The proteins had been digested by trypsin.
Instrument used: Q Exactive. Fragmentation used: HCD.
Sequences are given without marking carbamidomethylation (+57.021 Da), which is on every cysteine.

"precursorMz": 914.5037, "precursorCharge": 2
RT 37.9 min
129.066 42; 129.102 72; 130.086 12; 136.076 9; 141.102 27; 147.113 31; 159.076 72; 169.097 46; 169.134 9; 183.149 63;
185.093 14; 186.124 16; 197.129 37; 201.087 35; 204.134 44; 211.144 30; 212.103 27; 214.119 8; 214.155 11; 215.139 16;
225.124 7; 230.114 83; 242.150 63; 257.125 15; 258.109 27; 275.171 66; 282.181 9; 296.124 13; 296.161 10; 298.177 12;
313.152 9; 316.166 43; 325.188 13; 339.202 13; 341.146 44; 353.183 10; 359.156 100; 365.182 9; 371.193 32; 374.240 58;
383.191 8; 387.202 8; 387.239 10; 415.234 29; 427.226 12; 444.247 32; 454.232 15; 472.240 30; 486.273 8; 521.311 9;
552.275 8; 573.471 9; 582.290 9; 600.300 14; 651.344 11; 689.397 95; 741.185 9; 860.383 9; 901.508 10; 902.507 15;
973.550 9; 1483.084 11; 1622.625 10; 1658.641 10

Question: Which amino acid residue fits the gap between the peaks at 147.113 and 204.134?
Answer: Between the peaks lies a gap of 57.021, matching glycine (G), for which the residue mass is 57.021.

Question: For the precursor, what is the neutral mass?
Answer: The m/z less the proton mass (1.00728), all multiplied by 2, is 1826.993 Da.

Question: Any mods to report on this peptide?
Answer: Nope.

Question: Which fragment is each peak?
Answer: y1 (147.113); y2 (204.134); y3 (275.171); y4 (374.240); y5 (521.311); y7 (689.397); y9 (902.507); y10 (973.550); b2 (159.076); b3 (230.114); b4 (359.156); b5 (472.240); b6 (600.300); y1-H2O (129.102); y1-NH3 (130.086); y2-H2O (186.124); b3-H2O (212.103); b4-H2O (341.146); b5-H2O (454.232); b6-H2O (582.290); a5 (444.247); int GA (129.066); int PA-CO (141.102); int PA (169.097); int VP-CO (169.134); int VP (197.129); int AE (201.087); int NV (214.119); int IQ-CO (214.155); int IQ (242.150); int AAN (257.125); int GAE (258.109); int PAF (316.166); int EIQ-H2O (353.183); int EIQ (371.193); int VPAF (415.234); int PAFVA (486.273)

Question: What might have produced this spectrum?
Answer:
* TGAEIQIAAANVPAFVAGK - 99%

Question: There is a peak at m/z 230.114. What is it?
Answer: m/z 230.114 = b3; the first 3 residues (TGA), charge 1+.

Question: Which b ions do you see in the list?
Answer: b2, b3, b4, b5 and b6.

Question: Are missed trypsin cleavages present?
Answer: No site was missed.

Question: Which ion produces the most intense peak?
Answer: m/z 359.156: b4, the first 4 residues (TGAE), charge 1+.